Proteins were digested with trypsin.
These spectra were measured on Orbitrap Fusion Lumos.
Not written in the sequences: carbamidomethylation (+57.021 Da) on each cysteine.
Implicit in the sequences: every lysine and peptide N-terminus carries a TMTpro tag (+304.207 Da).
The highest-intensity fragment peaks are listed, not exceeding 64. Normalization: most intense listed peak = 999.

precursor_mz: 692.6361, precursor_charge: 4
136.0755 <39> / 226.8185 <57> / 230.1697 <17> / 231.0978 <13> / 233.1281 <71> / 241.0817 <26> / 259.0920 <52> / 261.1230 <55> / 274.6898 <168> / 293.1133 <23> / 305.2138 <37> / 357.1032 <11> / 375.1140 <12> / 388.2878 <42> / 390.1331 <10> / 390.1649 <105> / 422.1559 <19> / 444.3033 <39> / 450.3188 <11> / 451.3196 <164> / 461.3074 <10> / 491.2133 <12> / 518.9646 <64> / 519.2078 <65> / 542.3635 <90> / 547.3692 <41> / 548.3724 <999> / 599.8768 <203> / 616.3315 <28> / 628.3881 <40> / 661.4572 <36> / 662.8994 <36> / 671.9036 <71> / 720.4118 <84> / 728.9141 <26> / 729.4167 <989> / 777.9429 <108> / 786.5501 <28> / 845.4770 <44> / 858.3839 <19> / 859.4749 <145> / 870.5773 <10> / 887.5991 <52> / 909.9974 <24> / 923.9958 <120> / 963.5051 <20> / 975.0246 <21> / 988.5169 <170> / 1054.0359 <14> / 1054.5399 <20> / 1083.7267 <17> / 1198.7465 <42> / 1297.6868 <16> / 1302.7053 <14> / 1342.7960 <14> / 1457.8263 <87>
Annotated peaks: 451.3196 y1 | 548.3724 y2 | 274.6898 y2²⁺ | 661.4572 y3 | 786.5501 b4 | 887.5991 b5 | 444.3033 b5²⁺ | 1083.7267 b7 | 542.3635 b7²⁺ | 1198.7465 b8 | 599.8768 b8²⁺ | 628.3881 b9²⁺ | 1342.7960 b10 | 671.9036 b10²⁺ | 1457.8263 b11 | 729.4167 b11²⁺ | 777.9429 b12²⁺ | 859.4749 b13²⁺ | 923.9958 b14²⁺ | 988.5169 b15²⁺ | 1054.0359 b16²⁺ | 870.5773 b5-NH3 | 662.8994 b10-H2O²⁺ | 720.4118 b11-H2O²⁺ | 231.0978 int(EE-CO) | 233.1281 int(PY-CO) | 241.0817 int(EE-H2O) | 259.0920 int(EE) | 261.1230 int(PY) | 293.1133 int(YE) | 375.1140 int(DGSD) | 390.1331 int(EEM) | 390.1649 int(PYE) | 422.1559 int(YEE) | 519.2078 int(PYEE) | 136.0755 immonium Y | 305.2138 cleaved tag | 1054.5399 b16²⁺+i
Candidate sequences:
#1 RLVITPVDGSDPYEEMIPK - 0.99
Modifications: only the fixed ones
Formula: C112[13C]14H205N25[15N]4O37S
Theoretical neutral mass: 2766.5123 Da
Precursor mass error: +1.1 ppm
Explained intensity: 90%
Cleavages seen: 14 of 18
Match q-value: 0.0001
Observed mass: 2766.515 Da
Residues whose order the peaks leave open: R1-I4, P6-V7